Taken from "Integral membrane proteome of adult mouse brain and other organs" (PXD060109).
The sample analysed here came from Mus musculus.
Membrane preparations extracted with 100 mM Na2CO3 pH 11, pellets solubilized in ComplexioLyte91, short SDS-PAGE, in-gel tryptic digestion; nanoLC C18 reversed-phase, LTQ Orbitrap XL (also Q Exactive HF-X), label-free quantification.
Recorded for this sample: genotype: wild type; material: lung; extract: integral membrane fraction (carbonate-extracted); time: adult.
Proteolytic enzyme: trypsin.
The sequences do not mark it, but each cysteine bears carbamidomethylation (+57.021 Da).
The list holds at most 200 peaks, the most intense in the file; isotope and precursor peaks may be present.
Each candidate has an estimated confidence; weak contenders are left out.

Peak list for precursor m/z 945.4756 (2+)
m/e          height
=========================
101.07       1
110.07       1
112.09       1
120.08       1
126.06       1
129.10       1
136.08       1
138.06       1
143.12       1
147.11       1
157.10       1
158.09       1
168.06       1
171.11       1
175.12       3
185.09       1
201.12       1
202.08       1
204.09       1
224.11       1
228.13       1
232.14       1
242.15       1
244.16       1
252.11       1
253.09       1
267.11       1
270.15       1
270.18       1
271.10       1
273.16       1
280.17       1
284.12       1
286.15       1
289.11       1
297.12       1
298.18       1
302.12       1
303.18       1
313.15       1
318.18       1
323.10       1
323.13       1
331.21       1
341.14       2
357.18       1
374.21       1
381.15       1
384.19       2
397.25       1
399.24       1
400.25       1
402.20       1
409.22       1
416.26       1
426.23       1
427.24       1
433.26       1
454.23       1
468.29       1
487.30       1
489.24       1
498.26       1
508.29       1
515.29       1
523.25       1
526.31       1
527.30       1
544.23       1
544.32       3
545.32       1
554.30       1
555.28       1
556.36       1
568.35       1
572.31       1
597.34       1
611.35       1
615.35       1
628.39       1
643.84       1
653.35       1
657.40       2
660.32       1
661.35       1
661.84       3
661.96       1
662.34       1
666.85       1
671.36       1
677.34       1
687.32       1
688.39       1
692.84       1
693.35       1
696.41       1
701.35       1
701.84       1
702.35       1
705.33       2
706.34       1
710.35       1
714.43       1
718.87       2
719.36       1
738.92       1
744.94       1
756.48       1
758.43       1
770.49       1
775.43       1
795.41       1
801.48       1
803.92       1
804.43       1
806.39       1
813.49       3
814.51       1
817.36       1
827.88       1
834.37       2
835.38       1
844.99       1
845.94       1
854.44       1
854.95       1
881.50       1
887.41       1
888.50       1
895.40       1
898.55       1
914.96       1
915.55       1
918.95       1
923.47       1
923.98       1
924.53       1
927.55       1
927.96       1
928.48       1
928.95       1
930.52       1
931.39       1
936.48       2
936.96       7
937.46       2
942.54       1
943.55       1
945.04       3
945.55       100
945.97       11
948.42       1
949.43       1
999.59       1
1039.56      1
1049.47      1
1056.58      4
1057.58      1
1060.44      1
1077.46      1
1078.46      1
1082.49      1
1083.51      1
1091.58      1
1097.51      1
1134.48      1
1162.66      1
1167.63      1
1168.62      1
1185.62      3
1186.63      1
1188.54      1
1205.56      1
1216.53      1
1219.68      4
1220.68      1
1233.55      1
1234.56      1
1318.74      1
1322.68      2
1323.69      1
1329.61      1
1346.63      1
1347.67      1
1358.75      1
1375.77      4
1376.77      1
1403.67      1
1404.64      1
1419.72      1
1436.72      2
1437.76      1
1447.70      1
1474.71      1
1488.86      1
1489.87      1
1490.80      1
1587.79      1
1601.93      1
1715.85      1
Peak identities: parent-NH3++ = 936.96; y10+ = 1056.58; y11+ = 1185.62; y5+ = 544.32; y1+ = 175.12; y8+ = 813.49; y12++ = 661.84; parent-H2O++ = 936.48; parent-NH3++ 13C = 937.46; y6+ = 657.40; y12+ = 1322.68; b8+ = 834.37; y13++ = 718.87; b4+ = 341.14; y13+ = 1436.72; b7+ = 705.33; a5+ = 426.23; imm H = 110.07; y9+ = 942.54; b12+ = 1233.55; b10+ = 1077.46; a7+ = 677.34; y10+ 13C = 1057.58; y11+ 13C = 1186.63; y3+ = 416.26; y12++ 13C = 662.34; y16++ = 854.44; y2+ = 303.18; b9+ = 948.42; y15++ = 803.92; b5+ = 454.23; b4-H2O+ = 323.13; b13+ = 1346.63; b11+ = 1134.48; y4+ = 487.30; y13++ 13C = 719.36; y13-NH3++ = 710.35; int(NHE) = 381.15; int(NH) = 252.11; int(GV-CO) = 129.10; y7+ = 756.48; y12+ 13C = 1323.69; y16-NH3++ = 845.94; y2-NH3+ = 286.15; int(HE) = 267.11; y10-NH3+ = 1039.56; b14+ = 1403.67; a12+ = 1205.56; b3+ = 284.12; b7-H2O+ = 687.32; int(NH-CO) = 224.11; y15++ 13C = 804.43; y1-NH3+ = 158.09; y5-NH3+ = 527.30; int(IN) = 228.13; a10+ = 1049.47; b10-NH3+ = 1060.44; b8+ 13C = 835.38; int(GVL) = 270.18; imm R-NH3 = 112.09; imm Q = 101.07; int(GI) = 171.11; y15-NH3++ = 795.41; int(GI-CO) = 143.12; y5+ 13C = 545.32; b12-NH3+ = 1216.53; b12+ 13C = 1234.56; b7+ 13C = 706.34; b9-NH3+ = 931.39; int(GV) = 157.10; y9-H2O+ = 924.53; int(IQ) = 242.15; b13-NH3+ = 1329.61; a5+ 13C = 427.24
Assignment: [Gln->pyro-Glu]-QATGINHENEGVLGAIQR
ID confidence: firm, 99%
PTMs: cyclisation to pyroglutamate on the N-terminus | Cleavages seen: 16 of 17 | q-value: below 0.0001 | Protein match: Laminin subunit alpha-3 (Lama3, Q61789) | Protein positions: 2048-2065 | Observed mass: 1888.937 Da | Order not shown by the fragments: Q1-A2